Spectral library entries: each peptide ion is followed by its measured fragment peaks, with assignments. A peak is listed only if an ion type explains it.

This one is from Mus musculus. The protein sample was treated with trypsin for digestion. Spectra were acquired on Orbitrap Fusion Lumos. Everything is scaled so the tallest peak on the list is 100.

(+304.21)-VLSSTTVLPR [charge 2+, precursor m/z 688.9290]
112.0874 12 R-NH3 immonium
158.0936 23 y1-NH3+
175.1195 69 y1+
255.1456 77 y2-NH3+
272.1729 80 y2+
305.2162 100 tag ion
368.2314 14 y3-NH3+
376.2918 41 a1+
385.2593 19 y3+
404.2850 74 b1+
484.3341 13 y4+
517.3704 24 b2+
604.4074 12 b3+
691.4394 17 b4+
773.4543 13 y7+
774.4609 18 b5-H2O+
792.4786 20 b5+
875.5258 16 b6-H2O+
893.5317 22 b6+
973.5771 22 y9+
974.5740 63 b7-H2O+
ID confidence: secure

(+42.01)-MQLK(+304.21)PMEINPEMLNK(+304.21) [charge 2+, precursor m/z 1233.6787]
101.0712 4 Q immonium
174.0598 10 b1+
227.1034 7 int. PE
302.1183 19 b2+
305.2164 51 tag ion
358.1444 15 int. PME
415.2024 5 b3+
451.3221 34 y1+
548.3416 5 y2-NH3+
565.3661 25 y2+
585.2730 14 int. PMEIN
678.4521 16 y3+
682.3311 5 int. PMEINP
809.4921 14 y4+
819.5151 27 a4+
847.5048 100 b4+
1017.5743 8 y6-H2O+
1035.5875 39 y6+
1075.6040 7 b6+
1149.6346 12 y7+
1204.6383 14 b7+
ID confidence: secure

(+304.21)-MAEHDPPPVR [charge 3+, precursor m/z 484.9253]
102.0559 8 E immonium
110.0717 100 H immonium
158.0934 4 y1-NH3+
175.1194 18 y1+
234.6522 4 y4++
239.1160 3 int. EH-CO
253.0954 9 int. HD
267.1098 6 int. EH
283.1767 4 y5++
305.2151 7 tag ion
354.2149 6 y3-NH3+
371.2413 10 y3+
387.2039 8 b4++
408.2616 9 a1+
436.2562 13 b1+
444.7152 8 b5++
451.2626 4 y4-NH3+
468.2917 20 y4+
479.2955 3 a2+
507.2926 17 b2+
548.3197 5 y5-NH3+
565.3478 60 y5+
608.3401 8 a3+
636.3370 40 b3+
ID confidence: secure

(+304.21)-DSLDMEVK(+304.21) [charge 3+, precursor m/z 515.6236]
104.0533 32 M immonium
305.2163 20 tag ion
420.2438 27 b1+
451.3228 83 y1+
507.2752 36 b2+
550.3920 35 y2+
620.3571 16 b3+
735.3857 100 b4+
ID confidence: secure

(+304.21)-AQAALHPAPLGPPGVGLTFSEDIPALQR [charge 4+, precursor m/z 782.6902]
110.0717 30 H immonium
120.0813 31 F immonium
141.1026 4 int. PA-CO
155.0817 4 int. GP
169.0977 7 int. PA
175.1196 16 y1+
221.1294 9 int. TF-CO
249.1254 4 int. TF
252.1361 8 int. GPP
254.1512 7 int. PGV
272.1617 4 int. GLT
282.1827 4 int. APL
286.1520 4 y2-NH3+
303.1793 5 y2+
309.1573 3 int. GPPG
332.1103 6 int. SED
376.2537 4 b1+
410.2412 3 int. PALQ
416.2632 3 y3+
436.2581 4 int. PAPLG
448.7694 19 b6++
479.1789 3 int. FSED
487.3036 5 y4+
497.2959 6 b7++
504.3136 4 b2+
519.2980 5 int. PLGPPG
532.8147 45 b8++
567.3310 11 y5-NH3+
575.3508 6 b3+
584.3544 66 y5+
637.8839 16 b10++
646.3876 19 b4+
666.3947 100 b11++
697.4388 38 y6+
714.9215 7 b12++
759.4720 41 b5+
791.9586 41 b14++
812.4669 19 y7+
841.4937 15 b15++
868.5364 7 a6+
870.0052 25 b16++
896.5320 30 b6+
926.5509 4 b17++
941.5082 14 y8+
968.0651 5 b18-H2O++
1028.5413 30 y9+
1036.6271 3 a8+
1064.6227 13 b8+
1175.6127 17 y10+
1276.6627 10 y11+
1331.7892 5 b11+
ID confidence: secure